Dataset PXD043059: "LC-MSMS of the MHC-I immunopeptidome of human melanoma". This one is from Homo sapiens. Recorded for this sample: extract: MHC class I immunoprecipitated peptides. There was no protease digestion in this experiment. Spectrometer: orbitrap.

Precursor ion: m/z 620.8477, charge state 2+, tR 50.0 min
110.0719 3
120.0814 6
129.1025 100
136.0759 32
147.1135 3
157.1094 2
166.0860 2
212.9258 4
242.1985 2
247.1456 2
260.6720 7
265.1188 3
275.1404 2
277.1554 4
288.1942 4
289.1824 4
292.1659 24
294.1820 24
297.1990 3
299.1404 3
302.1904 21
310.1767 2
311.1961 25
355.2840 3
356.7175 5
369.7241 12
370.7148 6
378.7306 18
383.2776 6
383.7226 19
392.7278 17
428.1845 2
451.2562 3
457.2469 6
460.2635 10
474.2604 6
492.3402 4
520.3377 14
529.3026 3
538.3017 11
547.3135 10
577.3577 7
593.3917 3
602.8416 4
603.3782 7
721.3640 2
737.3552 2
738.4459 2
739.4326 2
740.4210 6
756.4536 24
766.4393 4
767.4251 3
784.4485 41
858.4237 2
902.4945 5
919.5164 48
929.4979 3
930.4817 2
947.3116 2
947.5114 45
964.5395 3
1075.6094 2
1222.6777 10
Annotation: 166.0860 is y1, 294.1820 is y2, 457.2469 is y3, 721.3640 is y5, 858.4237 is y6, 383.2776 is b3, 520.3377 is b4, 260.6720 is b4 2+, 311.1961 is b5 2+, 784.4485 is b6, 392.7278 is b6 2+, 947.5114 is b7, 474.2604 is b7 2+, 1075.6094 is b8, 277.1554 is y2-NH3, 603.3782 is b5-H2O, 302.1904 is b5-H2O 2+, 766.4393 is b6-H2O, 767.4251 is b6-NH3, 383.7226 is b6-H2O 2+, 929.4979 is b7-H2O, 930.4817 is b7-NH3, 529.3026 is b8-H2O 2+, 242.1985 is a2, 355.2840 is a3, 492.3402 is a4, 756.4536 is a6, 919.5164 is a7, 265.1188 is TY internal, 292.1659 is YK internal, 428.1845 is TYY internal, 110.0719 is Imm-H, 120.0814 is Imm-F, 136.0759 is Imm-Y
Candidates:
1. RILHTYYKF: very strong
PTMs: none | Calculated monoisotopic mass: 1239.6764 Da | Mass error: +3.6 ppm | Share of listed intensity explained: 63% | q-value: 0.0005 | Precursor neutral mass: 1239.681 Da